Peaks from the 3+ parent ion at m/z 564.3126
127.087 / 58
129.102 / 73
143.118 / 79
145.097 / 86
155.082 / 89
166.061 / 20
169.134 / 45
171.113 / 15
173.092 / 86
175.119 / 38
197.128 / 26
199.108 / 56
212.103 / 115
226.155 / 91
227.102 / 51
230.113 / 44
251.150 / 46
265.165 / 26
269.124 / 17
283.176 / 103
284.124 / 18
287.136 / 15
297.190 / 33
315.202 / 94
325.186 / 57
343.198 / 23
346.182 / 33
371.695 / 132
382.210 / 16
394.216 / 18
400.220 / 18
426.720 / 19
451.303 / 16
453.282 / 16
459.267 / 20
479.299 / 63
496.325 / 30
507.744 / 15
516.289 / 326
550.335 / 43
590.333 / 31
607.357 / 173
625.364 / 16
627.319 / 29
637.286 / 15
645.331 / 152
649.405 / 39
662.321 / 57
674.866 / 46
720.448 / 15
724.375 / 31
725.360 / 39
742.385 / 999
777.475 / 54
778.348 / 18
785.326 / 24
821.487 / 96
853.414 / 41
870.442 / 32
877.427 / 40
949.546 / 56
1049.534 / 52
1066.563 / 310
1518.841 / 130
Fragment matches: 175.119 is y1 +R; 346.182 is y3 +NG; 459.267 is y4 +L; 516.289 is y5 +G; 645.331 is y6 +E; 742.385 is y7 +P; 371.695 is y7²⁺; 870.442 is y8 +Q; 1066.563 is y10 +PV; 674.866 is y13²⁺ +GPK; 1518.841 is y15 +GI; 173.092 is b2 +AT; 230.113 is b3 +G; 343.198 is b4 +I; 400.220 is b5 +G; 625.364 is b7 +PK; 821.487 is b9 +PV; 949.546 is b10 +Q; 627.319 is y6-H2O; 724.375 is y7-H2O; 725.360 is y7-NH3; 853.414 is y8-NH3; 426.720 is y8-H2O²⁺; 1049.534 is y10-NH3; 155.082 is b2-H2O; 212.103 is b3-H2O; 325.186 is b4-H2O; 382.210 is b5-H2O; 607.357 is b7-H2O; 145.097 is a2; 315.202 is a4; 143.118 is GI-CO internal; 169.134 is PV-CO internal; 171.113 is GI internal; 197.128 is PV internal; 199.108 is PE-CO internal; 226.155 is PK internal; 227.102 is PE internal; 283.176 is GPK internal; 284.124 is PEG internal; 453.282 is KPVQ internal; 550.335 is PKPVQ internal
Ranking:
1. ATGIGPKPVQPEGLNGR - confident, 99%
Chemical formula: C73H123N23O23; Precursor mass error: -0.1 ppm; Protein match: Uncharacterized protein (SMACR_03183, A0A8S8ZYU0); Position in protein: 8-24; Measured neutral mass: 1689.916 Da; Order not fixed by the main ion series: A1-T2, P6-K7, P8-V9, N15-G16

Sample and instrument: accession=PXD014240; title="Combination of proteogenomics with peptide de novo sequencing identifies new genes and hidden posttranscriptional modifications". Species of origin: Sordaria macrospora. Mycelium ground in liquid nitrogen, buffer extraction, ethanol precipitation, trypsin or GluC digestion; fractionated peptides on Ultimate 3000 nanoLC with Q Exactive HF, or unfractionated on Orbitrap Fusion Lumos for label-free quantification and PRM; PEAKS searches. The sample: strain: R19027 (wild type); genotype: wild type; genome: PRJNA391581; material: mycelium; time: 7 days; medium: BMM liquid medium; method: trypsin digestion, pH 8. The protease used was trypsin.